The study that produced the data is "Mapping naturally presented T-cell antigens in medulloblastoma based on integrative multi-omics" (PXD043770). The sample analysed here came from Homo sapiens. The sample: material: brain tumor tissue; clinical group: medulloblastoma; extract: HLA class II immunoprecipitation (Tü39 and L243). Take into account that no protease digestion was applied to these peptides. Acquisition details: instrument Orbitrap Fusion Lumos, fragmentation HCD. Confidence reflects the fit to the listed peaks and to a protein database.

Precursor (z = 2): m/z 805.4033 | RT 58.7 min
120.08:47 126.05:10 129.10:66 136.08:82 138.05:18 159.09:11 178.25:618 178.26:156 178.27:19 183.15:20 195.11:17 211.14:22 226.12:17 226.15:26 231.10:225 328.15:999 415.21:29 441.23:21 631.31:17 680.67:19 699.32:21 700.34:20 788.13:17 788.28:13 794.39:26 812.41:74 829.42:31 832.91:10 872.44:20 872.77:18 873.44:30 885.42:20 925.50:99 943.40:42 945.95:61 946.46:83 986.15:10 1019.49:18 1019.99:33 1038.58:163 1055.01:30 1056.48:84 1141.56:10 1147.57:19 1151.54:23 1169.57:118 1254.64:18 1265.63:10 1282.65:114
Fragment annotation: y2 231.10 | y3 328.15 | y4 441.23 | b9 943.40 | b10 1056.48 | b11 1169.57 | b12 1282.65 | b12-NH3 1265.63 | a11 1141.56 | int IP-CO 183.15 | int PP 195.11 | int IP 211.14 | int PK 226.15
Proposed sequence: DEPKSGEEALIIPPD
Estimated confidence: 90%
Formula: C70H112N16O27
Calculated monoisotopic mass: 1608.7883 Da
Explained intensity: 46%
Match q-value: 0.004
Source protein: Integral membrane protein 2B (ITM2B, Q9Y287)
Position in protein: 18-32
Taxon: Homo sapiens